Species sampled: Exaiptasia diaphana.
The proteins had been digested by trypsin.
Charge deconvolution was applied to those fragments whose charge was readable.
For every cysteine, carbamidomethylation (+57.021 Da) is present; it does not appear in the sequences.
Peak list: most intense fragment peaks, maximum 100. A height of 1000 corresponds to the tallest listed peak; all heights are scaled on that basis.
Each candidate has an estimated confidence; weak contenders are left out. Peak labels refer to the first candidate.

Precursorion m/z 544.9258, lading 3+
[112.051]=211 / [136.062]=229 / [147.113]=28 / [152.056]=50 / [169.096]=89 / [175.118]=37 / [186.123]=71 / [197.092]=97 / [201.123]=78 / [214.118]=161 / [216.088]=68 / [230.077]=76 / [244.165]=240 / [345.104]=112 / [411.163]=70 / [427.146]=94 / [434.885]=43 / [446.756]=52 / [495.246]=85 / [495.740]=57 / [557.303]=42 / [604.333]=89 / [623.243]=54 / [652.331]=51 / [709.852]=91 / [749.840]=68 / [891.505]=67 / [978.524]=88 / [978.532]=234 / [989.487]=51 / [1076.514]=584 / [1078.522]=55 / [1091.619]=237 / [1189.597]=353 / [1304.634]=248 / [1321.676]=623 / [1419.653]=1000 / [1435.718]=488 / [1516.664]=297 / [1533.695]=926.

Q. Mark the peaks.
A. y1 at 147.11; y2 at 244.17; y3 at 411.16; y5 at 623.24; y8 at 989.49; y8^2 at 495.25; y9 at 1076.51; y10 at 1189.60; y11 at 1304.63; y12 at 1419.65; y13 at 1533.70; b2 at 214.12; y8-98 at 891.51; y9-98 at 978.53; y10-98 at 1091.62; y12-98 at 1321.68; y13-98 at 1435.72; y13-17 at 1516.66; b2-17 at 197.09; b4-17 at 427.15; a2 at 186.12; internal-IS at 201.12; internal-ND at 230.08; internal-NDD at 345.10

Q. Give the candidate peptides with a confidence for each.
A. VNDDISPIRPDS[+79.9663]PK - secure, 99%